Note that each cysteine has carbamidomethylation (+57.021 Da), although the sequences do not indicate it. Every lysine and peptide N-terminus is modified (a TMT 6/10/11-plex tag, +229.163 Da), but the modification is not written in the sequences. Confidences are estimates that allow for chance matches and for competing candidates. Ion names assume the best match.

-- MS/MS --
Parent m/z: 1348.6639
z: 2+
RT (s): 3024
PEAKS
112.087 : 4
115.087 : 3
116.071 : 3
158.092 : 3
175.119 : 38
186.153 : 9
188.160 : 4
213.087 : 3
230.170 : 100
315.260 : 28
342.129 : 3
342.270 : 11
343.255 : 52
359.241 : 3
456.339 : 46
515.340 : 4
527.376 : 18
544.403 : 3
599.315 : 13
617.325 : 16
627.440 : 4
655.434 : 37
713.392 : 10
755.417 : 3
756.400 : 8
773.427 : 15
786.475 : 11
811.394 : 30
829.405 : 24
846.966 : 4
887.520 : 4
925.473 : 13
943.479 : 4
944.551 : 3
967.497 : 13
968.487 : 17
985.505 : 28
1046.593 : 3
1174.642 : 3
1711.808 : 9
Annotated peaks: 112.09 [Imm-R-NH3] | 158.09 [y1-NH3] | 175.12 [y1] | 213.09 [int DP] | 230.17 [cleaved tag] | 315.26 [a1] | 342.13 [int PDE] | 343.26 [b1] | 456.34 [b2] | 515.34 [y4] | 527.38 [b3] | 627.44 [a4] | 655.43 [b4] | 755.42 [y6-H2O] | 756.40 [y6-NH3] | 773.43 [y6] | 786.48 [b5] | 887.52 [b6] | 944.55 [b7] | 967.50 [y8-H2O] | 968.49 [y8-NH3] | 985.51 [y8] | 1174.64 [b9]
Potential peptides:
* ILAQMTGTEYMQDPDEEALRR (0.99)
Modified residues: only the fixed ones; Molecular formula: C111[13C]4H187N30[15N]O39S2; Precursor error: -0.6 ppm; Explained intensity: 73%; Bonds covered: 12 of 20; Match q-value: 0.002; Organism: Mus musculus; Neutral mass: 2695.313 Da; Residues the ladder does not order: T8-E9, Y10-D13, P14-D15, A18-R20

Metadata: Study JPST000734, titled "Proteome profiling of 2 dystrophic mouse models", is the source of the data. The analysed material came from Mus musculus. Digestion protease: trypsin. The fragmentation method was HCD, and the measurements were made on Q Exactive.